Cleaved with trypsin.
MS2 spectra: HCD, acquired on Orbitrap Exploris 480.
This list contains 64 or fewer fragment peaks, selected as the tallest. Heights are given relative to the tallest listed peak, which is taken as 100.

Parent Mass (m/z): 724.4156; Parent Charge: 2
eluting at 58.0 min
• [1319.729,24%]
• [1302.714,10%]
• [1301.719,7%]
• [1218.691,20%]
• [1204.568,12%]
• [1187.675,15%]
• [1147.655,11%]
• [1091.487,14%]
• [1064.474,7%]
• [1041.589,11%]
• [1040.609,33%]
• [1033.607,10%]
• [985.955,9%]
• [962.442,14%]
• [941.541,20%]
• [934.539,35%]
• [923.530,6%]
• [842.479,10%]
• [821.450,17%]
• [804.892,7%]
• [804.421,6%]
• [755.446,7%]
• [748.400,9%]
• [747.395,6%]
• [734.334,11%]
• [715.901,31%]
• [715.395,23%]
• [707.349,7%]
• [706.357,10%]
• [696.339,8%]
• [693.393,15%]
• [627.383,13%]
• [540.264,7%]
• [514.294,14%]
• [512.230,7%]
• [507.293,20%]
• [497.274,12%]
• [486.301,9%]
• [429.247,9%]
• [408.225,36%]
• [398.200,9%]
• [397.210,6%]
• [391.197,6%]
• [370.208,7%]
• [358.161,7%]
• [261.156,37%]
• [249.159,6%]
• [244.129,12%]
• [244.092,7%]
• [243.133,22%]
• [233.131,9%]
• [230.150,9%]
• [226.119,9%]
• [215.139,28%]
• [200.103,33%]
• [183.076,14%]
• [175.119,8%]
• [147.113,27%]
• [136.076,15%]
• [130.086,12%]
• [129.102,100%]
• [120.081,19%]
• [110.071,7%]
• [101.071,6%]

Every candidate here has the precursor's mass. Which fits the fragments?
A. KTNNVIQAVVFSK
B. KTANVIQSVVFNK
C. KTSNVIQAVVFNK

Chosen: B (KTANVIQSVVFNK). Matching b and y ions: 5 for A, 20 for B and 12 for C.

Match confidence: very high
Marked peaks: {"147.113": "y1", "261.156": "y2", "408.225": "y3", "507.293": "y4", "693.393": "y6", "821.450": "y7", "934.539": "y8", "1033.607": "y9", "1147.655": "y10", "1218.691": "y11", "1319.729": "y12", "230.150": "b2", "514.294": "b5", "627.383": "b6", "755.446": "b7", "842.479": "b8", "941.541": "b9", "1040.609": "b10", "1187.675": "b11", "1301.719": "b12", "129.102": "y1-H2O", "130.086": "y1-NH3", "244.129": "y2-NH3", "391.197": "y3-NH3", "804.421": "y7-NH3", "1302.714": "y12-NH3", "398.200": "b4-NH3", "497.274": "b5-NH3", "923.530": "b9-H2O", "486.301": "a5", "715.901": "p-NH3 2+", "101.071": "Imm-Q", "120.081": "Imm-F"}